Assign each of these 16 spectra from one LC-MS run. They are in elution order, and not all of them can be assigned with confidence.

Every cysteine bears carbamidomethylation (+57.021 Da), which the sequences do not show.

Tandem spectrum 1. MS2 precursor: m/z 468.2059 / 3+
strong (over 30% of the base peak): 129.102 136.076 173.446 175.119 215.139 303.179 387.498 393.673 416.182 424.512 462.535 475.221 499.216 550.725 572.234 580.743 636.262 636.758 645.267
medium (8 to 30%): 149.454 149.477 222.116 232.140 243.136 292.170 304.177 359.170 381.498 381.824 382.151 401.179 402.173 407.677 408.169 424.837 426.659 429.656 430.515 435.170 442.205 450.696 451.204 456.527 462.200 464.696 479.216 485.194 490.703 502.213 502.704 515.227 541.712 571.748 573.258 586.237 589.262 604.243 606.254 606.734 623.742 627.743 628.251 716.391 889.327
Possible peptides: unidentified

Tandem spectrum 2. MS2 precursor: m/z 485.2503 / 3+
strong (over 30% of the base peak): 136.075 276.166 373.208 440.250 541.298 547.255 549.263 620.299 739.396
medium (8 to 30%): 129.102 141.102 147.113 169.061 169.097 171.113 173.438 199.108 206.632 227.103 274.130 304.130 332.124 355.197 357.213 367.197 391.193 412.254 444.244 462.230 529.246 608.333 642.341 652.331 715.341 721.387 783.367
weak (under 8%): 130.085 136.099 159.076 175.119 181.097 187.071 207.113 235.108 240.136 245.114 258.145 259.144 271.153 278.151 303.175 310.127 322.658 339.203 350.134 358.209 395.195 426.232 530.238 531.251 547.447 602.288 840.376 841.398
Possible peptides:
- [+43.0058]-KEVM[+15.9949]PAPTPAPEK (confidence 60%)
- other (confidence 40%)
Marked peaks:
y1-H2O	129.102
y1-NH3	130.085
y1	147.113
y2-H2O	258.145
y5++	271.153
b4++	274.130
b5++	322.658
y3-H2O	355.197
int(PAPT)	367.197
y3	373.208
int(PAPE)	395.195
y4-H2O	426.232
y4	444.244
b4-H2O	529.246
y5	541.298
b4	547.255
y6	642.341
b6	715.341
y7-H2O	721.387
y7	739.396

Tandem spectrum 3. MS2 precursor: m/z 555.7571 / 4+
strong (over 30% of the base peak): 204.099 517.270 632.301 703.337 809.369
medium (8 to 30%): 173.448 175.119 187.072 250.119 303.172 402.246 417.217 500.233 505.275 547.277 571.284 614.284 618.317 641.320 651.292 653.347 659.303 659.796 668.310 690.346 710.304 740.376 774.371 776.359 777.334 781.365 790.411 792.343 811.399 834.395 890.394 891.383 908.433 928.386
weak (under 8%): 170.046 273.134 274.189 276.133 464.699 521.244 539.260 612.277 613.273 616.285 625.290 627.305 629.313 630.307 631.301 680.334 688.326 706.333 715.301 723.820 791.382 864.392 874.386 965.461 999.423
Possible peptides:
- N[+0.9840]YHTLM[+15.9949]NPKDSQAADDQVR (confidence 65%)
- NYHTLM[+15.9949]N[+0.9840]PKDSQAADDQVR (confidence 25%)
Protein match: Major outer membrane protein (HMPREF0397_1003, D5RCR8)
Marked peaks (top candidate):
y1	175.119
int(AD)	187.072
y2	274.189
y3	402.246
y4	517.270
b5-H2O	612.277
b5-NH3	613.273
y5-H2O	614.284
b10++	616.285
y5	632.301
b11++	659.796
y6	703.337
b12-NH3++	715.301
b12++	723.820
y7	774.371
b6	777.334
b7	891.383

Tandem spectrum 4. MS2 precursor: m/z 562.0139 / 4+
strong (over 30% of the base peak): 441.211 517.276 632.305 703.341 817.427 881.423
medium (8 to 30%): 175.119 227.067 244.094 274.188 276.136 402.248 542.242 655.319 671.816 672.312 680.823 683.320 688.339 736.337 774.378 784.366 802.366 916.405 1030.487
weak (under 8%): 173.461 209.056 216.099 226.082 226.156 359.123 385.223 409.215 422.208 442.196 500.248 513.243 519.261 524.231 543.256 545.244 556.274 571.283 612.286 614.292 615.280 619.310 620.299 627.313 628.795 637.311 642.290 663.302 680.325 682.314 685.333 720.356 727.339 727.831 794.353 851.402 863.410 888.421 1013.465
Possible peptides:
- [+26.0157]-NYHTLM[+15.9949]NPKDSQAADDQVR (confidence 80%)
- other (confidence 20%)
Marked peaks:
y1	175.119
int(SQ)	216.099
int(PK)	226.156
int(DQ)	244.094
y2	274.188
a2	276.136
int(DDQ)	359.123
y3-NH3	385.223
y3	402.248
y4-NH3	500.248
y4	517.276
b4-H2O	524.231
b4	542.242
int(PKDSQ)	556.274
b9++	571.283
y5-H2O	614.292
b16+++	615.280
int(PKDSQA)	627.313
b10++	628.795
y5	632.305
b5-H2O	637.311
b5	655.319
b11-H2O++	663.302
b11++	672.312
y6-H2O	685.333
y6	703.341
b12-H2O++	727.339
b12-NH3++	727.831
b12++	736.337
y7	774.378
b6-H2O	784.366
b6	802.366
b7	916.405
b8	1013.465

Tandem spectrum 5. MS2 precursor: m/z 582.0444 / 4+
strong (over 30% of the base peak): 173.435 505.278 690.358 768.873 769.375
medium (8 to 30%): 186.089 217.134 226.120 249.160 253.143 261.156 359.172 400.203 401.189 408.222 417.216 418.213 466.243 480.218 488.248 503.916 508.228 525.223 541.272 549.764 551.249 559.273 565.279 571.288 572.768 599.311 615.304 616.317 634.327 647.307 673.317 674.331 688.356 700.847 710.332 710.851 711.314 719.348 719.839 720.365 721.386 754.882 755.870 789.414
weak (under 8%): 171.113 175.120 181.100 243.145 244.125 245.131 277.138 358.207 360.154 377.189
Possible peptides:
- LGYQHKWAGHN[+0.9840]SGVVGQPFNK (confidence 75%)
- LGYQ[+0.9840]HKWAGHNSGVVGQPFNK (confidence 10%)
Protein match: Major outer membrane protein (HMPREF0397_1003, D5RCR8)
Marked peaks (top candidate):
b2	171.113
y2-H2O	243.145
y4++	253.143
y2	261.156
int(PFN)	359.172
y3	408.222
y4-NH3	488.248
y4	505.278
b11++	647.307
y6	690.358
b13-H2O++	710.332
b14++	768.873
b14++ isotope	769.375

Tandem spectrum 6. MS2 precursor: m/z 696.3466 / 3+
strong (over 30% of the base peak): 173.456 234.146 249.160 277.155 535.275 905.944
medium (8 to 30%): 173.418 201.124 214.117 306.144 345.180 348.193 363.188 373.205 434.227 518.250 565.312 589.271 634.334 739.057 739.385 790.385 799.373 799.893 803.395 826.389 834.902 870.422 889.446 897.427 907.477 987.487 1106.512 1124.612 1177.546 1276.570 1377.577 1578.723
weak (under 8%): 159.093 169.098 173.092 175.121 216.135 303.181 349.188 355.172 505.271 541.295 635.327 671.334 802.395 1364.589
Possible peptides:
- LYAAAGAEYRNW[+15.9949]AVTAESK (confidence 65%)
- other (confidence 35%)
Marked peaks:
immonium W	159.093
y3-H2O++	173.092
int(VT)	201.124
int(AAA)	214.117
y2-H2O	216.135
y2	234.146
a2	249.160
b2	277.155
int(YAA)	306.144
y3-H2O	345.180
b3	348.193
y3	363.188
y4	434.227
y5-NH3	518.250
y5	535.275
y6	634.334
y14-H2O++	790.385
y15-NH3++	826.389
y15++	834.902
y16++	870.422
y8-H2O	889.446
y17-NH3++	897.427
y17++	905.944

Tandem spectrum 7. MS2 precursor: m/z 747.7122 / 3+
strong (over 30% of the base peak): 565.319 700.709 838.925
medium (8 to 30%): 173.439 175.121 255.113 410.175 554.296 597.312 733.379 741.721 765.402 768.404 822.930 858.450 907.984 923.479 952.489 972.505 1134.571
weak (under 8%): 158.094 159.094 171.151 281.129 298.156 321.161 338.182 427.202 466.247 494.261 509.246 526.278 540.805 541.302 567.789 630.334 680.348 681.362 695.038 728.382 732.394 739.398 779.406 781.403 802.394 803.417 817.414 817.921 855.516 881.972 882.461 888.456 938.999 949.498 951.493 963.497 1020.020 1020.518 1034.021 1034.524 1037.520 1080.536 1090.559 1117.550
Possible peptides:
- [+26.0157]-DREVAPAWRPNGSVDVQYR (confidence 75%)
- other (confidence 25%)
Marked peaks:
y1-NH3	158.094
immonium W	159.094
y1	175.121
b2-NH3	281.129
b2	298.156
y2-NH3	321.161
b3-NH3	410.175
b3	427.202
y3	466.247
b4-NH3	509.246
b9++	554.296
y4	565.319
y10++	567.789
b5	597.312
y5	680.348
y18+++	700.709
precursor-H2O+++	741.721
b7	765.402
b14++	781.403
y14++	822.930
b15++	838.925
y15++	858.450
b16++	888.456
y16++	907.984
y8	923.479
b8	951.493
b17++	952.489
y17-H2O++	963.497
y17++	972.505
b18++	1034.021
b18++ isotope	1034.524
y9	1037.520
b9-NH3	1090.559
y10-NH3	1117.550
y10	1134.571

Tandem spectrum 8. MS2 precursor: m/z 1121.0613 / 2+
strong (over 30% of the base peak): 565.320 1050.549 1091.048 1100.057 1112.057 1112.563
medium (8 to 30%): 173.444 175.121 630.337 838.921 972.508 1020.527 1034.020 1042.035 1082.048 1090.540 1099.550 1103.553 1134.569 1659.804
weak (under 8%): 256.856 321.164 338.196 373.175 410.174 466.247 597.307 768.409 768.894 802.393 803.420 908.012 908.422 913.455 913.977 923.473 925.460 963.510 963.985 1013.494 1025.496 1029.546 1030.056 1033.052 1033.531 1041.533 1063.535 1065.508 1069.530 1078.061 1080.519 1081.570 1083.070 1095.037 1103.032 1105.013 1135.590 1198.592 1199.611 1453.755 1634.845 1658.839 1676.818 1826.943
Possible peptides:
- [+26.0157]-DREVAPAWRPNGSVDVQYR (confidence 35%)
- other (confidence 65%)
Marked peaks:
y1	175.121
y2-NH3	321.164
b3-NH3	410.174
y3	466.247
y4	565.320
b5	597.307
b15++	838.921
y8	923.473
y17-NH3++	963.985
y17++	972.508
b18++	1034.020
y18-NH3++	1042.035
y18++	1050.549
precursor-NH3++	1112.563
y10	1134.569
b15-H2O	1658.839
b15-NH3	1659.804

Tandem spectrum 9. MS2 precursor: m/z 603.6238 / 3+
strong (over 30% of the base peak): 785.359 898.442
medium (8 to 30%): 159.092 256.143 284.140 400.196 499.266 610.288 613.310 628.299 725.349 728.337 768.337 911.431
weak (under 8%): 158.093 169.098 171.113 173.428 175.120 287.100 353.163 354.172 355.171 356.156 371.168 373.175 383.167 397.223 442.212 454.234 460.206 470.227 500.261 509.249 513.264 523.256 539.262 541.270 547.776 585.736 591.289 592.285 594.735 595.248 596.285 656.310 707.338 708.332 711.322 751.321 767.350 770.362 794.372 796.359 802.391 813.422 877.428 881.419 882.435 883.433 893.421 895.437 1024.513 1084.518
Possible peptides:
- KEDPASPWLGDNVN[-17.0265]AGR (confidence 70%)
- other (confidence 30%)
Marked peaks:
y1-NH3	158.093
immonium W	159.092
int(PA)	169.098
int(LG)	171.113
y1	175.120
int(PW)	284.140
int(GDN)	287.100
b7-H2O++	354.172
y7-NH3++	356.156
b3	373.175
y4-NH3	383.167
int(PWL)	397.223
y4	400.196
int(ASPW)	442.212
b4	470.227
y5	499.266
b5-H2O	523.256
int(PASPW)	539.262
b5	541.270
y11++	591.289
y6-NH3	596.285
b6-H2O	610.288
y6	613.310
b6	628.299
b7-H2O	707.338
b7-NH3	708.332
b7	725.349
y7	728.337
y8-H2O	767.350
y8-NH3	768.337
y8	785.359
y9-NH3	881.419
a8	883.433
b8-H2O	893.421
y9	898.442
b8	911.431
b9	1024.513
y10	1084.518

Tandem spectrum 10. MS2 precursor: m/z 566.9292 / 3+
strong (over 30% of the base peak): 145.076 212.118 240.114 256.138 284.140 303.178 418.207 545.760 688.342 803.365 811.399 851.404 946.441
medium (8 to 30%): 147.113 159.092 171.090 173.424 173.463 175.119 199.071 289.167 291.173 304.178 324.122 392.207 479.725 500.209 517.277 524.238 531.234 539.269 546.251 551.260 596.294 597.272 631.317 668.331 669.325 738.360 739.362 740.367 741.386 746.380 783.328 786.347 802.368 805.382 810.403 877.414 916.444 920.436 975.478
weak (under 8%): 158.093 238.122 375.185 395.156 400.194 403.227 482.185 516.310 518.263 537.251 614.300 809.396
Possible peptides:
- EDPASPWLGDNVN[+0.9840]AGR (confidence 90%)
Elemental formula: C72H107N21O27; Monoisotopic mass: 1697.7645 Da; Precursor mass error: +0.7 ppm; Intensity explained: 28%; Protein match: Major outer membrane protein (HMPREF0397_1003, D5RCR8)
Marked peaks:
y1-NH3	158.093
immonium W	159.092
y1	175.119
y3	303.178
b3-H2O	324.122
b4-H2O	395.156
y4-H2O	400.194
y4	418.207
b5-H2O	482.185
y5	517.277
y6-NH3	614.300
y6	631.317
b7	783.328
y8-NH3	786.347
y8	803.365
y9	916.444

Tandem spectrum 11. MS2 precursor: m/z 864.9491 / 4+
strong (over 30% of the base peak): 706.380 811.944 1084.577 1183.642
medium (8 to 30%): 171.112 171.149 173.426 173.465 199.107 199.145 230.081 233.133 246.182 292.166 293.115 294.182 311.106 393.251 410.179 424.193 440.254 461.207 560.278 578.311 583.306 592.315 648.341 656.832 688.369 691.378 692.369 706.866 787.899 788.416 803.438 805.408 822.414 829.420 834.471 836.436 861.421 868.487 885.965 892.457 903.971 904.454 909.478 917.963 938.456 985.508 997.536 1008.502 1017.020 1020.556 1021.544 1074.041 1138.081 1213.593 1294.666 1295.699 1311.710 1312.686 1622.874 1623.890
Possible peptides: unidentified

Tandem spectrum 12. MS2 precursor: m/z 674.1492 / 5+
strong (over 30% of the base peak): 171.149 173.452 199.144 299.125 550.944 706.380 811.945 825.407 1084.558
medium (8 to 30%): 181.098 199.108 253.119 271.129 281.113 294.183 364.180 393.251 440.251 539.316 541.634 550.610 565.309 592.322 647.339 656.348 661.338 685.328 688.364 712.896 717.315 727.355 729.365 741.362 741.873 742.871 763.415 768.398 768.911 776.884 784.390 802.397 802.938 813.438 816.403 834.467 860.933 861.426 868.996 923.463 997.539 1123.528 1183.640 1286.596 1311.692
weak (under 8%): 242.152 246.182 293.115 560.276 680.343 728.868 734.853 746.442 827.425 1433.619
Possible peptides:
- VVSAKDSN[+0.9840]KYEVYM[+15.9949]LPTLQVSYKPTDFVK (confidence 98%)
Elemental formula: C154H240N34O48S; Monoisotopic mass: 3365.7105 Da; Precursor mass error: -0.3 ppm; Intensity explained: 45%; Protein match: Major outer membrane protein (HMPREF0397_1003, D5RCR8)
Marked peaks:
a2	171.149
int(PT-H2O)	181.098
int(PT)	199.108
b2	199.144
int(LQ)	242.152
y2	246.182
int(YE)	293.115
y3	393.251
int(PTLQ)	440.251
int(PTLQV)	539.316
y14+++	541.634
int(PTDFV)	560.276
y10++	592.322
y11++	656.348
b12++	661.338
y6-H2O	688.364
y6	706.380
y12++	712.896
b13++	742.871
y13++	763.415
b8-H2O	784.390
b8	802.397
y14-H2O++	802.938
y14++	811.945
y7	834.467
y8	997.539
y10	1183.640
y11	1311.692

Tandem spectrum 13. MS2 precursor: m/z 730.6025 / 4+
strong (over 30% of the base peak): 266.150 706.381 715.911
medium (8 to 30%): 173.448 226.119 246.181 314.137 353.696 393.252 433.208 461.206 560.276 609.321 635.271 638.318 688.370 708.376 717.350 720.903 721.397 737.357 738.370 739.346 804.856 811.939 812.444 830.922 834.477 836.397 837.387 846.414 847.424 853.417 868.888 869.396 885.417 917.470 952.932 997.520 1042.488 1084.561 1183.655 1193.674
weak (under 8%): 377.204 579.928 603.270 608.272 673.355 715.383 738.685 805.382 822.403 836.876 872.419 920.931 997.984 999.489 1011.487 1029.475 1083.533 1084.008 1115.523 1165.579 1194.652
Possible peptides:
- DSNKYEVYM[+15.9949]LPTLQVSYKPTDFVK + a potassium ion in place of a proton (+37.956 Da) (site open) (confidence 40%)
- other (confidence 60%)
Marked peaks:
y2	246.181
int(PTD)	314.137
y6++	353.696
y3	393.252
int(PTDF)	461.206
int(PTDFV)	560.276
b5	608.272
y5	609.321
y6-H2O	688.370
y6	706.381
b18+++	738.685
b13++	804.856
y14++	811.939
y14++ isotope	812.444
y7	834.477
b14++	868.888
b14++ isotope	869.396
b16-H2O++	952.932
y8	997.520
y9	1084.561
y10	1183.655

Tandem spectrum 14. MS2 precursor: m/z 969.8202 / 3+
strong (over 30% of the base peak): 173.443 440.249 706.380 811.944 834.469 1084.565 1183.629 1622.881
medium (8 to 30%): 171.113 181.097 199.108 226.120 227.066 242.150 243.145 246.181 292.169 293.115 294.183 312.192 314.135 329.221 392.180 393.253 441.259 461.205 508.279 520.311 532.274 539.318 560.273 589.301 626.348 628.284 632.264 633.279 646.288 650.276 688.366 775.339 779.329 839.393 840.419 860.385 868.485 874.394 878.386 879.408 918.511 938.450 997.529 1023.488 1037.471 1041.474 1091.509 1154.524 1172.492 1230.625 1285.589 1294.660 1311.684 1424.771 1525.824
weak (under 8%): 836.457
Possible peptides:
- [+42.0106]-DSNKYEVYMLPTLQVSYKPTDFVK (confidence 85%)
- other (confidence 15%)
Elemental formula: C134H203N29O41S; Monoisotopic mass: 2906.4412 Da; Precursor mass error: -0.8 ppm; Intensity explained: 70%; Protein match: Major outer membrane protein (HMPREF0397_1003, D5RCR8)
Marked peaks:
int(PT-CO)	171.113
int(PT-H2O)	181.097
int(PT)	199.108
b2-H2O	227.066
int(LQ)	242.150
int(NK)	243.145
y2	246.181
int(YE)	293.115
int(LPT-H2O)	294.183
int(LPT)	312.192
int(PTD)	314.135
int(YEV)	392.180
y3	393.253
int(PTLQ)	440.249
int(PTDF)	461.205
y4	508.279
int(PTLQV)	539.318
int(PTDFV)	560.273
int(PTLQVS)	626.348
b5-H2O	632.264
b5	650.276
y6-H2O	688.366
y6	706.380
b6	779.329
y14++	811.944
y7	834.469
b7-H2O	860.385
y15++	868.485
b7	878.386
y8	997.529
y9	1084.565
b9	1172.492
y10	1183.629
b10	1285.589
y11-NH3	1294.660
y11	1311.684
y12	1424.771
y13	1525.824
y14	1622.881

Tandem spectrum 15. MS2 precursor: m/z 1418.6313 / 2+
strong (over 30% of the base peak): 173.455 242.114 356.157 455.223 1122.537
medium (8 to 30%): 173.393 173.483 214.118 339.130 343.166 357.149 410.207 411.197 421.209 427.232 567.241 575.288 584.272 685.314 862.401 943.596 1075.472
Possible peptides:
- [+26.0157]-TNNVELSFDFEGGYDPYTWHQYK (confidence 40%)
- other (confidence 60%)
Marked peaks:
a2	214.118
b2	242.114
b3-NH3	339.130
b3	356.157
y3-NH3	421.209
a4	427.232
b4	455.223
b5-NH3	567.241
y4	575.288
b5	584.272
int(PYTWH)	685.314
y8	1122.537

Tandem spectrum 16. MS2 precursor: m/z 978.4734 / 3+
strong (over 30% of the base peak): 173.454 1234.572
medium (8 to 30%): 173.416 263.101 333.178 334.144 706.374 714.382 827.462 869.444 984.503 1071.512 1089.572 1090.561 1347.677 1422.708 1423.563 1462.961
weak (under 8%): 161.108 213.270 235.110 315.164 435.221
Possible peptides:
- KQAEASVLFDFADYIYSN[+0.9840]NFFKADK at M+1 (confidence 75%)
- KQAEASVLFDFADYIYSNN[+0.9840]FFKADK at M+1 (confidence 10%)
- other (confidence 15%)
Protein match: Major outer membrane protein (HMPREF0397_1003, D5RCR8)
Marked peaks (top candidate):
int(FD-CO)	235.110
int(FD)	263.101
y3-H2O	315.164
y3	333.178
y7++	435.221
b7	714.382
b8	827.462
y7	869.444
y9	1071.512
b10	1089.572
y10	1234.572
y11	1347.677
b13	1422.708

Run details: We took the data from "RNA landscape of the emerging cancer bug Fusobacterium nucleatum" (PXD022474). Material from Fusobacterium nucleatum subsp. nucleatum ATCC 23726 was analysed. Conditions of this sample: strain: ATCC 23726. The digesting enzyme was trypsin. Mass spectrometer Orbitrap Fusion, fragmentation HCD.